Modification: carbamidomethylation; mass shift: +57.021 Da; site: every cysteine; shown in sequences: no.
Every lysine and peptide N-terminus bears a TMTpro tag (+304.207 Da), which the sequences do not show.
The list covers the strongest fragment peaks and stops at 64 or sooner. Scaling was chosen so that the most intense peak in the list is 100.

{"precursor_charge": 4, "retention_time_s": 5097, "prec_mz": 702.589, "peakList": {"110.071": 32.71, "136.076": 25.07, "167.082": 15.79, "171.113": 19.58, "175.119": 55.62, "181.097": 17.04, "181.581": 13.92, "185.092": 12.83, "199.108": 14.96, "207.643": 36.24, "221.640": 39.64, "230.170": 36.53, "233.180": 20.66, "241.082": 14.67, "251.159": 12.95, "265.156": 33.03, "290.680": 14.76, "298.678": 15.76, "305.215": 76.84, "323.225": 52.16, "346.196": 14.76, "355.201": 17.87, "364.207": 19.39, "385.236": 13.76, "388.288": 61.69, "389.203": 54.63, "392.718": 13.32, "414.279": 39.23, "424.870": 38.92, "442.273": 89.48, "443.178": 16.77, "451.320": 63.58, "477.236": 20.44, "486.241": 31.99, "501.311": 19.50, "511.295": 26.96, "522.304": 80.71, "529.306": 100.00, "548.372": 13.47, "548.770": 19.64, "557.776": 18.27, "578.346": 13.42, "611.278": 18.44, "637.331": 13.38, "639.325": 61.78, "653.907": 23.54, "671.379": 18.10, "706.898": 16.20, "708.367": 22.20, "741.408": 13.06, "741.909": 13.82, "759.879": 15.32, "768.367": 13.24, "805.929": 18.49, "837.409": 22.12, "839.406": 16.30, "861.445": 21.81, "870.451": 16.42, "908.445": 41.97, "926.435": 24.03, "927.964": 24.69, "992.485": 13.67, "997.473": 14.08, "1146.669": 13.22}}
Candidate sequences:
1. HSPT[Phospho]EDEESAKAEADAYIR, 60%
2. HSPTEDEES[Phospho]AKAEADAYIR, 40%
The site of the modification is ambiguous.
Protein: Microtubule-associated protein 1B (MAP1B, P46821) | Position in protein: 969-987
Annotation, taking the likeliest candidate: {"175.12": "y1+", "522.30": "y4+", "637.33": "y5+", "708.37": "y6+", "837.41": "y7+", "908.45": "y8+", "442.27": "b1+", "221.64": "b1++", "529.31": "b2+", "265.16": "b2++", "805.93": "y12-NH3++", "927.96": "y14-NH3++", "992.49": "y15-NH3++", "511.30": "b2-H2O+", "355.20": "b4-H3PO4++", "477.24": "b6-H3PO4++", "414.28": "a1+", "501.31": "a2+", "167.08": "SP-H2O internal", "185.09": "SP internal", "110.07": "immonium H", "136.08": "immonium Y", "305.22": "tag ion"}

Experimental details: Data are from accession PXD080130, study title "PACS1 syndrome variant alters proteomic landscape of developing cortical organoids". Material from Homo sapiens was analysed. Organoids were sonicated and digested with trypsin on S-Traps, then labelled in five TMTpro 16-plexes with a pooled reference channel. Peptides were split for high-pH reverse-phase fractionation (8 fractions) and Fe-NTA phosphopeptide enrichment (5 fractions), then analysed on an Orbitrap Fusion Lumos. Experimental condition: material: cortical organoids. Protease for the digest: trypsin. Spectra from Orbitrap Fusion Lumos, fragmentation method HCD.